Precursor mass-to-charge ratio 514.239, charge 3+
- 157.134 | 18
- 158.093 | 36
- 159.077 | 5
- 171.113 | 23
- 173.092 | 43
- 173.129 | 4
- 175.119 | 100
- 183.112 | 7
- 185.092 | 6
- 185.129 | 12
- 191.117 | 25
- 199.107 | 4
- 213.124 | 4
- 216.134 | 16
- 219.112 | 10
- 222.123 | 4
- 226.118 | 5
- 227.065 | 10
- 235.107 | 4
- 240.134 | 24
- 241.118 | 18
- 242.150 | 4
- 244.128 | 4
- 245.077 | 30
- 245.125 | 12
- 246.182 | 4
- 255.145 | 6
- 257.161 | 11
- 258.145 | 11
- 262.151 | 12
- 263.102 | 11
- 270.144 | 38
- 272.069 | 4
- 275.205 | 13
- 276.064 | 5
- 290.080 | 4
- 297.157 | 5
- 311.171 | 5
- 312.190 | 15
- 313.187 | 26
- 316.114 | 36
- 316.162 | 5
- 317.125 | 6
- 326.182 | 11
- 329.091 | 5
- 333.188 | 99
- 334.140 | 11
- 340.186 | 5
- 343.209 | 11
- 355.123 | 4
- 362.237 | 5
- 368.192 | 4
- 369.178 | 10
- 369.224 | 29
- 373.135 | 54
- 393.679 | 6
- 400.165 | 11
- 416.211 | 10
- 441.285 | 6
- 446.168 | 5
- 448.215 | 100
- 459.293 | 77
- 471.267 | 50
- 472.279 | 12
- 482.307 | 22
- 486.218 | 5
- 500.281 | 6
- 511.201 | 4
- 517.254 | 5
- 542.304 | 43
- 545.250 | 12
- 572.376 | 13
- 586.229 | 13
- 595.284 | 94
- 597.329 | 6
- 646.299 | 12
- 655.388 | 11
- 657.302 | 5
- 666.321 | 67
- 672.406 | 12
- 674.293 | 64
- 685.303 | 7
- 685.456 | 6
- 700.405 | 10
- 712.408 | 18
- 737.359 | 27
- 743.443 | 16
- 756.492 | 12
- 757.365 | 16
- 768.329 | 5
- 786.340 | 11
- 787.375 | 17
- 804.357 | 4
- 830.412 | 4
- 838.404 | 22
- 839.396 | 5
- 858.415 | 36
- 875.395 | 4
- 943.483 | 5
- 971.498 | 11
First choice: EKEC(cam)GVTAAFDASR, 99%
Calculated mass: 1539.6988 Da | Explained intensity: 39% | Bond coverage: 9 of 13 | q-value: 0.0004 | From protein: Numb-like protein (Numbl, O08919) | Protein's organism: Mus musculus
Explained peaks: {"158.093": "y1-NH3", "175.119": "y1", "185.092": "b3-H2O++", "226.118": "int(TAA-H2O)", "240.134": "b2-H2O", "241.118": "b2-NH3", "244.128": "int(TAA)", "245.125": "y2-NH3", "258.145": "b2", "262.151": "y2", "316.162": "y3-NH3", "333.188": "y3", "334.140": "int(AFD)", "393.679": "b7-H2O++", "446.168": "int(EC(cam)GV)", "448.215": "y4", "586.229": "b5-H2O", "595.284": "y5", "666.321": "y6", "685.303": "b6-H2O", "737.359": "y7", "786.340": "b7-H2O", "804.357": "b7", "838.404": "y8", "875.395": "b8"}
Probable co-eluting peptide: RVC(cam)EEIAIIPSKK, 3+, precursor 514.96. Ions: y2 275.205, y3 362.237, b3 416.211, y4 459.293, b4 545.250, y5 572.376, b5 674.293, b6 787.375, b7 858.415, b8 971.498

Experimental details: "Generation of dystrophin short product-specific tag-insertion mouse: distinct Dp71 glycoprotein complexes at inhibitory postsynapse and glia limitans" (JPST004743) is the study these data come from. Species: Mus musculus. Protease used: trypsin. Acquisition: HCD on Q Exactive.